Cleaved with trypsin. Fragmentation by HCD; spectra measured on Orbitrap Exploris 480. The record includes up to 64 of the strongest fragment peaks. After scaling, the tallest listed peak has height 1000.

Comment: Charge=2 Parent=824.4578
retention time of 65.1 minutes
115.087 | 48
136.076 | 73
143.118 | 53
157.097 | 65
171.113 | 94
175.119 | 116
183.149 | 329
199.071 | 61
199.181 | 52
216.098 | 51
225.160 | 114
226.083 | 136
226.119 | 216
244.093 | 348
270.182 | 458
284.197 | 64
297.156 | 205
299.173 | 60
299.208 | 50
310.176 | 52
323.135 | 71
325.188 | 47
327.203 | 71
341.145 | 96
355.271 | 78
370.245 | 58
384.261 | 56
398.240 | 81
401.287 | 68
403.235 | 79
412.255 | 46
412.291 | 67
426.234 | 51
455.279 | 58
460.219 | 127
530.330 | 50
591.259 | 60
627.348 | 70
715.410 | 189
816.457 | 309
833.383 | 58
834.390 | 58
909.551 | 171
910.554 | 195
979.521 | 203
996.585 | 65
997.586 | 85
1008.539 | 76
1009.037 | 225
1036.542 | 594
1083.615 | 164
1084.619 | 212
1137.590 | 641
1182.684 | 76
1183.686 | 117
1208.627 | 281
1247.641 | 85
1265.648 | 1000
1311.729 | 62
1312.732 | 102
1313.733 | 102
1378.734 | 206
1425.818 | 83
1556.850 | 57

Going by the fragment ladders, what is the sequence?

From precursor m/z 824.4578 and charge 2+, the neutral mass comes to 1646.901 Da.

y series, read from the C-terminus, starting from water plus a proton (19.018):
y1 175.119: +156.101 = R
y3 401.287: +226.168 = tentatively L/I + L/I
y4 530.330: +129.043 = E
y6 715.410: +185.080 = a gap (could be A + N, or G + Q, in either order)
y7 816.457: +101.047 = T
y8 979.521: +163.064 = Y
y9 1036.542: +57.021 = G
y10 1137.590: +101.048 = T
y11 1208.627: +71.037 = A
y12 1265.648: +57.021 = G
y13 1378.734: +113.086 = L/I
Gap between the last y ion and the whole peptide (MH+): 269.17 = a gap (could be L/I + R, in either order)

Stepping through the b ions from the N-terminus, beginning from a proton (1.007):
b? 157.097: +156.090 = a gap (could be R, or G + V, in either order)
b? 270.182: +113.085 = L/I

From these steps alone: (156.090 Da)LLGATGYT(185.080 Da)E(226.168 Da)R. Any L could be I.

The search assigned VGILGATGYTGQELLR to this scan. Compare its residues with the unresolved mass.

VG accounts for the 156.090 gap (calc. 156.090).
GQ accounts for the 185.080 gap (calc. 185.080).
LL accounts for the 226.168 gap (calc. 226.168).
Calculated mass 1646.899 Da; observed 1646.901 Da.

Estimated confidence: 99%
Peak annotations: y12 1265.648, y10 1137.590, y9 1036.542, b3 270.182, y7 816.457, y11 1208.627, y13 1378.734, y8 979.521, y6 715.410, y1 175.119, int(GI) 171.113, immonium Y 136.076, y3 401.287, b2 157.097, int(GIL) 284.197, y3-NH3 384.261, int(GI-CO) 143.118, y4 530.330
Another precursor seems to contribute: ENPIPQAYMLEVSSPGIERPLK/3 at m/z 823.43, with b2 244.093, b3 341.145, y8 909.551, y9 996.585, y10 1083.615, y11 1182.684, y12 1311.729